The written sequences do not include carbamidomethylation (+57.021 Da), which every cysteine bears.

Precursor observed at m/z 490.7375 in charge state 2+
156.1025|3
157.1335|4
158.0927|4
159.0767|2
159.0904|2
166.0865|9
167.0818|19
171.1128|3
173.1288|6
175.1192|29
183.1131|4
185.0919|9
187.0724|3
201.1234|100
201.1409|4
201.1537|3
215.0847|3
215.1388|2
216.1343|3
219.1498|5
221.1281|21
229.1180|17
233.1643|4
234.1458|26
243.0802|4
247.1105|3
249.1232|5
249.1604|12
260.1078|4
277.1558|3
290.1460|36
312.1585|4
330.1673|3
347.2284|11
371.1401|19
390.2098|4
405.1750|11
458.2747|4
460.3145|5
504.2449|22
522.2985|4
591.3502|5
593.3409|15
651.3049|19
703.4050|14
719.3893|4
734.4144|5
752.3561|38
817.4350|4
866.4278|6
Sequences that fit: {"DITFVDDR": 0.99}
Precursor mass error: -0.6 ppm | Matched intensity: 56% | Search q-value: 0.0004 | Protein match: Inosine-5'-monophosphate dehydrogenase (THAPSDRAFT_268688, B8BZC2) | Position in protein: 176-183
Labelled peaks: 175.1192 y1, 290.1460 y2, 405.1750 y3, 504.2449 y4, 651.3049 y5, 752.3561 y6, 229.1180 b2, 330.1673 b3, 158.0927 y1-NH3, 312.1585 b3-H2O, 201.1234 a2, 215.1388 int. IT, 221.1281 int. TF-CO, 249.1232 int. TF

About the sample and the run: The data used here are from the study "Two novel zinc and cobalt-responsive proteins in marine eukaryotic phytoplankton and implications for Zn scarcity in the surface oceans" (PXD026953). Recorded for this sample: organism: Thalassiosira pseudonana; strain: CCMP1335; material: whole cells; treatment: cobalt added (no zinc); time: log phase; medium: EDTA-buffered trace metal seawater medium. For digestion, trypsin was used. What were the spectra measured on? Q Exactive.